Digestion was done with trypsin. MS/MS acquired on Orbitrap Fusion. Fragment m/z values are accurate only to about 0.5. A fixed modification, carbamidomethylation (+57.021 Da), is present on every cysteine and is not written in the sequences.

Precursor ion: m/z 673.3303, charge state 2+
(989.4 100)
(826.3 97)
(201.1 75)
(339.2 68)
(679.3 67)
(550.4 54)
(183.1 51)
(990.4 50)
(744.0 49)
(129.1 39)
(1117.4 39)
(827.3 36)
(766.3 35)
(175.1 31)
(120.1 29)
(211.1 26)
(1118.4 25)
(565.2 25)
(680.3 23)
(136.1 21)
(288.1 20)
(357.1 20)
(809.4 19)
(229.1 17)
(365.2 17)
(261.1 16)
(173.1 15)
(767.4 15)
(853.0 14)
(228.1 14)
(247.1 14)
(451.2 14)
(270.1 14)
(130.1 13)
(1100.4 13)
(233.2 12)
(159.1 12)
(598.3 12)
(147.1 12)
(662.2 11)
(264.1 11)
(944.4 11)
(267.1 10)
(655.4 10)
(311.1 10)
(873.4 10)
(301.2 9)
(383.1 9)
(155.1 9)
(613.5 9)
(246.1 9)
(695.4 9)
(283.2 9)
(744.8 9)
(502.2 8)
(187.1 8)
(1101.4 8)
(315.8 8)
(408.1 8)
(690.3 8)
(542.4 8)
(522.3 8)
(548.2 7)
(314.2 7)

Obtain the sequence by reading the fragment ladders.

Neutral mass 1344.646 Da (precursor m/z 673.3303, 2+).

y ions in order from the C-terminus, measured from water plus a proton (19.018):
y1 175.1: +156.1 = R
y2 288.1: +113.0 = L/I
y3 451.2: +163.1 = Y
y4 565.2: +114.0 = N
y5 679.3: +114.1 = N
y6 826.3: +147.0 = F
y7 989.4: +163.1 = Y
y8 1117.4: +128.0 = K/Q
From the last y ion up to MH+: 228.3 = a gap that may be D + L/I, or E + V, or M + P, or N + N (this step gives no order)

b series | from N-terminus | start H+ (1.007):
b2 229.1: +228.1 = a gap that may be D + L/I, or E + V, or M + P, or N + N (this step gives no order)
b3 357.1: +128.0 = K/Q

Reading, N- to C-terminus: [228.1 Da](K/Q)YFNNYLR (unresolved stretches are given as masses). Read L as L or I.

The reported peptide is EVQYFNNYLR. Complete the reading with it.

The gap of 228.1 is EV, calculated 228.111.
Total: 1344.646 Da calculated, 1344.646 Da from the precursor.

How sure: firm, 99%
Peak identities:
| m/z | ion |
|---|---|
| 120.1 | immonium F |
| 136.1 | immonium Y |
| 175.1 | y1 |
| 201.1 | a2 |
| 211.1 | b2-18 |
| 229.1 | b2 |
| 270.1 | y2-18 |
| 288.1 | y2 |
| 339.2 | b3-18 |
| 357.1 | b3 |
| 451.2 | y3 |
| 502.2 | b4-18 |
| 548.2 | y4-17 |
| 565.2 | y4 |
| 662.2 | y5-17 |
| 679.3 | y5 |
| 680.3 | y5 isotope |
| 826.3 | y6 |
| 827.3 | y6 isotope |
| 989.4 | y7 |
| 990.4 | y7 isotope |
| 1100.4 | y8-17 |
| 1101.4 | y8-17 isotope |
| 1117.4 | y8 |
| 1118.4 | y8 isotope |